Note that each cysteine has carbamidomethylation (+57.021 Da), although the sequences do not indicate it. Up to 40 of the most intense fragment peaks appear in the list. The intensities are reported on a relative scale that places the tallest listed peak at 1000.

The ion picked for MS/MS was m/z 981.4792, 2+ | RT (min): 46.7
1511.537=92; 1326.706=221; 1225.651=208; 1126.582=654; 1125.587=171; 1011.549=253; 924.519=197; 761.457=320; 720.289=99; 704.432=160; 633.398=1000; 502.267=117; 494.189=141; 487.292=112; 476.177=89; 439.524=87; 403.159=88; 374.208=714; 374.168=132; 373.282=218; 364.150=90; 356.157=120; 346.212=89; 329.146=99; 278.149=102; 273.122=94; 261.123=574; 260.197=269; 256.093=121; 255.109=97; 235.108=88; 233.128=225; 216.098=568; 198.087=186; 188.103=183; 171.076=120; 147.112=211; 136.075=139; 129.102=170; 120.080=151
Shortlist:
1) NTGTDFTVN[Deamidated]SYGAPYILK [firm, 99%]
Mods: deamidation on N9
Intensity explained: 85%
Bond coverage: 14 of 17
From protein: Uncharacterized protein (CTI18_03575, A0A2G8IAC2)
Location: 465-482
Species: Prevotella intermedia
Measured neutral mass: 1960.944 Da
Order not fixed by the main ion series: N1-T2, D5-F6, P14-Y15
What each peak is:
imm. F	120.08
y1-H2O	129.10
imm. Y	136.08
y1	147.11
a2	188.10
b2-H2O	198.09
b2	216.10
PY-CO internal	233.13
b3-H2O	255.11
b3-NH3	256.09
y2	260.20
PY internal	261.12
b3	273.12
b4-H2O	356.16
TDF internal	364.15
y3	373.28
b4	374.17
PYI internal	374.21
PYIL internal	487.29
y5	633.40
y6	704.43
b7-NH3	720.29
y7	761.46
y8	924.52
y9	1011.55
y10	1126.58
y11	1225.65
y12	1326.71

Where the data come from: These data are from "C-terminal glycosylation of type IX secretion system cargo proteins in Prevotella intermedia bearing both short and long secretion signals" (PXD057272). The specimen is from Prevotella intermedia ATCC 25611 = DSM 20706. Anaerobic culture 24 h; membrane, vesicle and culture fluid fractions; partial TFMS deglycosylation; SDS-PAGE into 12 gel segments, in-gel trypsin digestion; nanoLC-MS/MS on Orbitrap Fusion Lumos with FAIMS (-25/-45 V), HCD and targeted CID. The sample: strain: ATCC 25611; medium: brain-heart infusion and tryptic soy broth with hemin, vitamin K and cysteine; time: 24 h growth. Digestion of the proteins employed trypsin. Instrument of acquisition: Orbitrap Fusion Lumos.